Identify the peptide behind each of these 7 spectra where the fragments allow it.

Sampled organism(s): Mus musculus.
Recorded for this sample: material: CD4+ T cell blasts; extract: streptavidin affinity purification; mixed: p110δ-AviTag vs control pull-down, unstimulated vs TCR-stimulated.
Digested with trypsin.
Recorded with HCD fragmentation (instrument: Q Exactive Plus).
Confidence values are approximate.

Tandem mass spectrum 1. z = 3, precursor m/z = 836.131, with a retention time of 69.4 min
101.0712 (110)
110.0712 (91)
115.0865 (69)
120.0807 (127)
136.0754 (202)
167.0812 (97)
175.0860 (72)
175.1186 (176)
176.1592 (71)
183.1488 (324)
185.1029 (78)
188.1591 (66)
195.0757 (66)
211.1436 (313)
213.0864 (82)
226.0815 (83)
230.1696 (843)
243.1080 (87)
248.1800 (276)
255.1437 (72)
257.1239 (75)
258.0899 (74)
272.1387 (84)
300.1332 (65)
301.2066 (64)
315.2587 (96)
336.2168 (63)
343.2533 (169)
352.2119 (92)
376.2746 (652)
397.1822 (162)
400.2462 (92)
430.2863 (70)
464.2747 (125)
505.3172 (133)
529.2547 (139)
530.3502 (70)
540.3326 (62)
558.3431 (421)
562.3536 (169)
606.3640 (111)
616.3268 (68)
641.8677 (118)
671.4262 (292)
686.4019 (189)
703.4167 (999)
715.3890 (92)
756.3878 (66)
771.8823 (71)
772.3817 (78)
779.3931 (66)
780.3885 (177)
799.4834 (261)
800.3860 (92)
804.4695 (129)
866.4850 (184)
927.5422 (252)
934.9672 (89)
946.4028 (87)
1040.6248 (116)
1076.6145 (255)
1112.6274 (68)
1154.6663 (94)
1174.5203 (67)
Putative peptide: [+229.1629]-ISQIQQLNQM[+15.9949]PLYPTEK[+229.1629] as its M+1 isotope
Estimated probability: 99%
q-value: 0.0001
Peak identities: 376.2746 = y1, 505.3172 = y2, 606.3640 = y3, 703.4167 = y4, 352.2119 = y4²⁺, 866.4850 = y5, 1076.6145 = y7, 343.2533 = b1, 430.2863 = b2, 558.3431 = b3, 671.4262 = b4, 799.4834 = b5, 927.5422 = b6, 1040.6248 = b7, 1154.6663 = b8, 540.3326 = b3-H2O, 315.2587 = a1, 530.3502 = a3, 183.1488 = internal PL-CO, 211.1436 = internal PL, 243.1080 = internal NQ, 257.1239 = internal QQ, 101.0712 = imm Q, 136.0754 = imm Y, 230.1696 = cleaved tag

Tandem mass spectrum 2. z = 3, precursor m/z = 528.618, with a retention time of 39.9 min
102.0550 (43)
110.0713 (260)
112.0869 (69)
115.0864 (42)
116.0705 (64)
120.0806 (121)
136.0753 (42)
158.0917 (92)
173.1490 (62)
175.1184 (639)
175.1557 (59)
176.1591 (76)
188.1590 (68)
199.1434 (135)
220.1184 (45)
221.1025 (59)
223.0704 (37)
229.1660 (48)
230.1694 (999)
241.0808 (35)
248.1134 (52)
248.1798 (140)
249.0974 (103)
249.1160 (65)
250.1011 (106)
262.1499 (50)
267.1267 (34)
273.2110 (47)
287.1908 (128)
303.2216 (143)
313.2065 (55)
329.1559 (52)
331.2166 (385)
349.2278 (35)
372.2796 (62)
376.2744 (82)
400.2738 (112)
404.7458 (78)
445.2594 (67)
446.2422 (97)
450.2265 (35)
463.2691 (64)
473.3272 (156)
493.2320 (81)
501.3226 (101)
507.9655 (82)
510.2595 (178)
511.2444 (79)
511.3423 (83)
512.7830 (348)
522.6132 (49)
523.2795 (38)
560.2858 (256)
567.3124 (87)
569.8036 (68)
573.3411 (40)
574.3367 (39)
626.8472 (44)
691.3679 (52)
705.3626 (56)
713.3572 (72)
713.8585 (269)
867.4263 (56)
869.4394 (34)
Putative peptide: [+229.1629]-TN[+0.9840]NSEK[+229.1629]FER
Estimated probability: 70%
Alternatives: [+229.1629]-TNN[+0.9840]SEK[+229.1629]FER, 30%
The peaks do not settle the modification site.
Peak identities (top candidate): 175.1184 = y1, 404.7458 = y4²⁺, 512.7830 = y6²⁺, 569.8036 = y7²⁺, 331.2166 = b1, 446.2422 = b2, 560.2858 = b3, 567.3124 = b6²⁺, 705.3626 = b8²⁺, 158.0917 = y1-NH3, 303.2216 = a1, 522.6132 = p-H2O³⁺, 574.3367 = internal SEK[+229.1629], 102.0550 = imm E, 112.0869 = imm R-NH3, 120.0806 = imm F, 230.1694 = cleaved tag

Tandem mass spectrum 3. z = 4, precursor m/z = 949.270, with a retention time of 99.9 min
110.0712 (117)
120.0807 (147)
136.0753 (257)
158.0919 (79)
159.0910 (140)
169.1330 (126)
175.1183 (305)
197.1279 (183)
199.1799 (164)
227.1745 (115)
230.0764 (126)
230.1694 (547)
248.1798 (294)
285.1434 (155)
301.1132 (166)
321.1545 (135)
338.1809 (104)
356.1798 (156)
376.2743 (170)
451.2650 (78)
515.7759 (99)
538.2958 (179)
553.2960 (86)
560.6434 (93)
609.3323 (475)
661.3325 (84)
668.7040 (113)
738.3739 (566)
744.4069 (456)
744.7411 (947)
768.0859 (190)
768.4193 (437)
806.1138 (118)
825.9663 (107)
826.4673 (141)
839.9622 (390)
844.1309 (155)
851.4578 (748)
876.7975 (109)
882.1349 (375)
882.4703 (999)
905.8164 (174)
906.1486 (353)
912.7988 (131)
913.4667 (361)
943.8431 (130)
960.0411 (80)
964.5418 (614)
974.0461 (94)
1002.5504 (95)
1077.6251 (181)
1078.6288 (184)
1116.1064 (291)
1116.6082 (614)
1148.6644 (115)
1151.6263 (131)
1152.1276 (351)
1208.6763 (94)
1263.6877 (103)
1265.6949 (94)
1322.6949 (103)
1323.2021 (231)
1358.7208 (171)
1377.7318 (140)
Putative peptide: [+229.1629]-RGQIC[+57.0215]WYQK[+229.1629]PGIGLDAINDALLLEASIYR as its M+2 isotope
Estimated probability: 95%
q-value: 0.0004
Peak identities: 175.1183 = y1, 338.1809 = y2, 451.2650 = y3, 538.2958 = y4, 609.3323 = y5, 738.3739 = y6, 851.4578 = y7, 964.5418 = y8, 1077.6251 = y9, 1148.6644 = y10, 1263.6877 = y11, 1377.7318 = y12, 515.7759 = b6²⁺, 661.3325 = b8²⁺, 839.9622 = b9²⁺, 1116.1064 = b15²⁺, 744.4069 = b15³⁺, 1151.6263 = b16²⁺, 768.0859 = b16³⁺, 1322.6949 = b19²⁺, 882.1349 = b19³⁺, 905.8164 = b20³⁺, 158.0919 = y1-NH3, 321.1545 = y2-NH3, 199.1799 = internal LL-CO, 227.1745 = internal LL, 230.0764 = internal ND, 301.1132 = internal NDA, 553.2960 = internal PGIGLD, 136.0753 = imm Y, 159.0910 = imm W, 230.1694 = cleaved tag, 744.7411 = b15³⁺ 13C, 768.4193 = b16³⁺ 13C, 882.4703 = b19³⁺ 13C, 906.1486 = b20³⁺ 13C, 1078.6288 = y9 13C, 1116.6082 = b15²⁺ 13C, 1152.1276 = b16²⁺ 13C, 1323.2021 = b19²⁺ 13C

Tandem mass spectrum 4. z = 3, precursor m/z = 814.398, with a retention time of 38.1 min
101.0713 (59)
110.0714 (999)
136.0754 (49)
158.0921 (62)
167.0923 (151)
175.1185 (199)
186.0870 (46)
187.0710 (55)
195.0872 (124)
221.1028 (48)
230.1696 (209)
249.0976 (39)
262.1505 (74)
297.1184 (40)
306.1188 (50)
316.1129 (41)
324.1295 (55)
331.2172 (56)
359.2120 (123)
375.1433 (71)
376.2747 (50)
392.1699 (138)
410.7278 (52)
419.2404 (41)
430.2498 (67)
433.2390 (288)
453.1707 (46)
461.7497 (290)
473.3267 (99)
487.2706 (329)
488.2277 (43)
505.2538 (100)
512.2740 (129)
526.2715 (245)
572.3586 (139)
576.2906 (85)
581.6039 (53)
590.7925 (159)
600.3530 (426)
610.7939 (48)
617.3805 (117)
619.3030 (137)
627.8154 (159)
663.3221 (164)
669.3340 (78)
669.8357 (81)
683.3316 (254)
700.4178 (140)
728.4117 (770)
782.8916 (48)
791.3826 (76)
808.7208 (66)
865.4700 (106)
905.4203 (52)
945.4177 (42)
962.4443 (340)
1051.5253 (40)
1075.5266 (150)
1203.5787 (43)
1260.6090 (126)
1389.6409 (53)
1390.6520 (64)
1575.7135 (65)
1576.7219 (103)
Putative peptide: [+229.1629]-EAGLQHGEEGQLGNQSALGC[+57.0215]R as its M+1 isotope
Estimated probability: 99%
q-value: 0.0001
Peak identities: 175.1185 = y1, 392.1699 = y3, 505.2538 = y4, 576.2906 = y5, 663.3221 = y6, 791.3826 = y7, 905.4203 = y8, 962.4443 = y9, 1075.5266 = y10, 1203.5787 = y11, 1260.6090 = y12, 1389.6409 = y13, 1575.7135 = y15, 359.2120 = b1, 430.2498 = b2, 487.2706 = b3, 600.3530 = b4, 728.4117 = b5, 865.4700 = b6, 433.2390 = b6²⁺, 461.7497 = b7²⁺, 1051.5253 = b8, 526.2715 = b8²⁺, 590.7925 = b9²⁺, 619.3030 = b10²⁺, 683.3316 = b11²⁺, 158.0921 = y1-NH3, 375.1433 = y3-NH3, 488.2277 = y4-NH3, 945.4177 = y9-NH3, 610.7939 = b10-NH3²⁺, 331.2172 = a1, 572.3586 = a4, 700.4178 = a5, 167.0923 = internal HG-CO, 186.0870 = internal GQ, 187.0710 = internal GE, 195.0872 = internal HG, 306.1188 = internal HGE-H2O, 316.1129 = internal GEE, 324.1295 = internal HGE, 453.1707 = internal HGEE, 101.0713 = imm Q, 110.0714 = imm H, 230.1696 = cleaved tag, 1390.6520 = y13 13C, 1576.7219 = y15 13C

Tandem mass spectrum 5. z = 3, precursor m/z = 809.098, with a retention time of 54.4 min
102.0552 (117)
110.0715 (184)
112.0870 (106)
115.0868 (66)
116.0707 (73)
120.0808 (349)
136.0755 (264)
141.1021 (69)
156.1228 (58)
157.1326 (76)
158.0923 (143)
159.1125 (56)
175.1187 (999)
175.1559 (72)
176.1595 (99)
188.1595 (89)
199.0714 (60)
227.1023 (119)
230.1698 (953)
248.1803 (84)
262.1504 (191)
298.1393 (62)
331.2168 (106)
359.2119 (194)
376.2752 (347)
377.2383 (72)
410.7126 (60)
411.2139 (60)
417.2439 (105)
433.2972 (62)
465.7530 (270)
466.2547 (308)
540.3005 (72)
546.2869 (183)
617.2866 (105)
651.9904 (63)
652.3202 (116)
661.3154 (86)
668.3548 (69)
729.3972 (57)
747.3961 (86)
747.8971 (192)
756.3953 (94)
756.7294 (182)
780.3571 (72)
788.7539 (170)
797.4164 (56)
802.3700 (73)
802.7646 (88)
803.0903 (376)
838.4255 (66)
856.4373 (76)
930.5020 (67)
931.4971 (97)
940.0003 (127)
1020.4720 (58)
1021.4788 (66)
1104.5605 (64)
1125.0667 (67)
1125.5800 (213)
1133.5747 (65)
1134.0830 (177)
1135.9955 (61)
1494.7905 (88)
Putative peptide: [+229.1629]-EYEEQIK[+229.1629]DLRDELER as its M+2 isotope
Estimated probability: 90%
Alternatives: [+229.1629]-EYEEQ[+0.9840]IK[+229.1629]DLRDELER as its M+1 isotope, 5%
A deamidated peptide is hard to tell from a heavier isotope of the unmodified one.
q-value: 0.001
Peak identities (top candidate): 175.1187 = y1, 417.2439 = y3, 546.2869 = y4, 661.3154 = y5, 930.5020 = y7, 465.7530 = y7²⁺, 359.2119 = b1, 780.3571 = b4, 747.3961 = b8²⁺, 158.0923 = y1-NH3, 331.2168 = a1, 102.0552 = imm E, 112.0870 = imm R-NH3, 136.0755 = imm Y, 230.1698 = cleaved tag, 466.2547 = y7²⁺ 13C, 747.8971 = b8²⁺ 13C, 931.4971 = y7 13C

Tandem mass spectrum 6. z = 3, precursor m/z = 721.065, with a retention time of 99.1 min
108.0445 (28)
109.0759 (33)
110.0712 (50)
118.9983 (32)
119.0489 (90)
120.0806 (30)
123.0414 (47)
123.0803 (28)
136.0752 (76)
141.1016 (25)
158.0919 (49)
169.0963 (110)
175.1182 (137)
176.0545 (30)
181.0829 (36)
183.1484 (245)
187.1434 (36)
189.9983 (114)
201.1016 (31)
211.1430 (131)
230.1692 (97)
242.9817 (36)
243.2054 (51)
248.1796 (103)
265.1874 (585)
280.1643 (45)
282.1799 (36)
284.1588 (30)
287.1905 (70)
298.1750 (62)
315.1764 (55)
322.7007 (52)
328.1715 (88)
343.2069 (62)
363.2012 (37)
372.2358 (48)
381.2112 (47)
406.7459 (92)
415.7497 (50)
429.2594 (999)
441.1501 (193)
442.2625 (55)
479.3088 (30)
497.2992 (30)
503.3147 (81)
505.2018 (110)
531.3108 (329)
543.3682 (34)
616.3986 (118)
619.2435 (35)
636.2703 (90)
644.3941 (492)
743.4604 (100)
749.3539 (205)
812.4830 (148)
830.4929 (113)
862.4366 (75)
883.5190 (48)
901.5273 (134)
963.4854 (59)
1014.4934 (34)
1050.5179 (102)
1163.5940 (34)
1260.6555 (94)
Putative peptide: [+229.1629]-GPFLVSAPLSTIINW[+31.9898]ER
Estimated probability: 90%
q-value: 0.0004
Peak identities: 175.1182 = y1, 636.2703 = y4, 749.3539 = y5, 862.4366 = y6, 963.4854 = y7, 1050.5179 = y8, 1163.5940 = y9, 1260.6555 = y10, 287.1905 = b1, 531.3108 = b3, 644.3941 = b4, 743.4604 = b5, 830.4929 = b6, 901.5273 = b7, 158.0919 = y1-NH3, 505.2018 = y3-NH3, 619.2435 = y4-NH3, 812.4830 = b6-H2O, 883.5190 = b7-H2O, 503.3147 = a3, 616.3986 = a4, 280.1643 = internal PLS-H2O, 282.1799 = internal APL, 298.1750 = internal PLS, 442.2625 = internal TIIN, 120.0806 = imm F, 230.1692 = cleaved tag

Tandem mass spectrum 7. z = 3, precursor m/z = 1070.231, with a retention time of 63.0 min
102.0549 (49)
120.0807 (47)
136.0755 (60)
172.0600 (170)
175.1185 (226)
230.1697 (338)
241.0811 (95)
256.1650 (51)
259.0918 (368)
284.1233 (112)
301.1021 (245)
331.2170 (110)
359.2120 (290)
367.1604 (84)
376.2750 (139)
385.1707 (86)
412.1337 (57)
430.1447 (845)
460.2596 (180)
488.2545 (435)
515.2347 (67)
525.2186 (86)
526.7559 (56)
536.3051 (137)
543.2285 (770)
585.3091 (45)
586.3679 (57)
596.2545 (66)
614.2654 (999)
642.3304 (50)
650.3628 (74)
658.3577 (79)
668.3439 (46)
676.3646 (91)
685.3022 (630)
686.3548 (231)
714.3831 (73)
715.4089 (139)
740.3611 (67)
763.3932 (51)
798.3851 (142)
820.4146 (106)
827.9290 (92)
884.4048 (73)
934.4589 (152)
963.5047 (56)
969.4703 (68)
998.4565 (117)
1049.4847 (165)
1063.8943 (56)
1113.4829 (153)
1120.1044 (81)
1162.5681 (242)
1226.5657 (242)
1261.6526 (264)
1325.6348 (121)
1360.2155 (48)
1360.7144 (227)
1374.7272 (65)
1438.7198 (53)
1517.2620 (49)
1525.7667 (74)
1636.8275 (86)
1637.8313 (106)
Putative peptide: [+229.1629]-EEPTPGETLVSAIPEEQ[+0.9840]ALRDEVAQLR as its M+1 isotope
Estimated probability: 45%
Alternatives: [+229.1629]-EEPTPGETLVSAIPEEQALRDEVAQLR as its M+2 isotope, 45%
A deamidated peptide is hard to tell from a heavier isotope of the unmodified one.
Peak identities (top candidate): 175.1185 = y1, 586.3679 = y5, 715.4089 = y6, 650.3628 = y11²⁺, 827.9290 = y14²⁺, 963.5047 = y17²⁺, 1120.1044 = y20²⁺, 1261.6526 = y23²⁺, 1360.7144 = y25²⁺, 359.2120 = b1, 488.2545 = b2, 585.3091 = b3, 686.3548 = b4, 969.4703 = b7, 1517.2620 = b26²⁺, 1636.8275 = y14-H2O, 1637.8313 = y14-NH3, 668.3439 = b4-H2O, 331.2170 = a1, 460.2596 = a2, 658.3577 = a4, 1063.8943 = p-H2O³⁺, 284.1233 = internal PGE, 385.1707 = internal TPGE, 102.0549 = imm E, 230.1697 = cleaved tag